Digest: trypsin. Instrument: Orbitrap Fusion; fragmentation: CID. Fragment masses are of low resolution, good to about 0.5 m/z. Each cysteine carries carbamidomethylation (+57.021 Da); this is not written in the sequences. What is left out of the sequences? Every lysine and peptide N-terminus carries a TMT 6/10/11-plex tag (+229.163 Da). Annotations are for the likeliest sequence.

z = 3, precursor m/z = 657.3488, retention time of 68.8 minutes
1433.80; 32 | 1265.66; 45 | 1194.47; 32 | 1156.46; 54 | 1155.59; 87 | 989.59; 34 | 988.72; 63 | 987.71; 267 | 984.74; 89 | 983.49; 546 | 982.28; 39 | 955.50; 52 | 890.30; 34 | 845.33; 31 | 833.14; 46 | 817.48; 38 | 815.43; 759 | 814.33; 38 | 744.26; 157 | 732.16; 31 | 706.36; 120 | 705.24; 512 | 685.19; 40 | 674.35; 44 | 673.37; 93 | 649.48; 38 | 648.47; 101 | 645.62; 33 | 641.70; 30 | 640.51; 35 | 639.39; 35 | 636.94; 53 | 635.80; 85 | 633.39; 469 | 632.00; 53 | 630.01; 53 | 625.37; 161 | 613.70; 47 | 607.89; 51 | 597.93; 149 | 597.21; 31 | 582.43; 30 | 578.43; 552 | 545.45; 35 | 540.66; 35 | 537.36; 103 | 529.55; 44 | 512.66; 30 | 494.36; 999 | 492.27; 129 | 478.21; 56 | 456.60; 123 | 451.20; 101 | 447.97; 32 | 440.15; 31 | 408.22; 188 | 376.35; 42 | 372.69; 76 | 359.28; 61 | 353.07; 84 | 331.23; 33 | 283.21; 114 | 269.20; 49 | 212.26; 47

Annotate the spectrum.
y4 440.15; y5 +P 537.36; y5^2 269.20; y7 +PA 705.24; y7^2 353.07; y11 987.71; y11^2 494.36; y13 +PA 1155.59; y13^2 578.43; b1 +E 359.28; b4 +DQA 673.37; b5 +A 744.26; b6 +A 815.43; b8 +PA 983.49; b8^2 492.27; b11 +PGG 1194.47; b11^2 597.93; b12 +A 1265.66; b12^2 633.39; b14 +PA 1433.80; b16^2 +PP 814.33; a1 331.23; a8 955.50; b6^2 or y9-18^2 408.22; b4 M+1 674.35; y7 M+1 706.36; y11 M+1 988.72; y13 M+1 1156.46

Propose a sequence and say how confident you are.
1. EDQAAAPAPGGAPAPPAPR: very strong

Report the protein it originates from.
C2 domain-containing protein (PAPYR_905, A0ABQ8UT28), residues 1115 to 1133.

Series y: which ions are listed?
y4, y5, y7, y11 and y13.

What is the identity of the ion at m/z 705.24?
What appears at m/z 705.24 is y7, namely the last 7 residues (PAPPAPR), charge 1+.

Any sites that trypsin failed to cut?
Missed cleavages: none.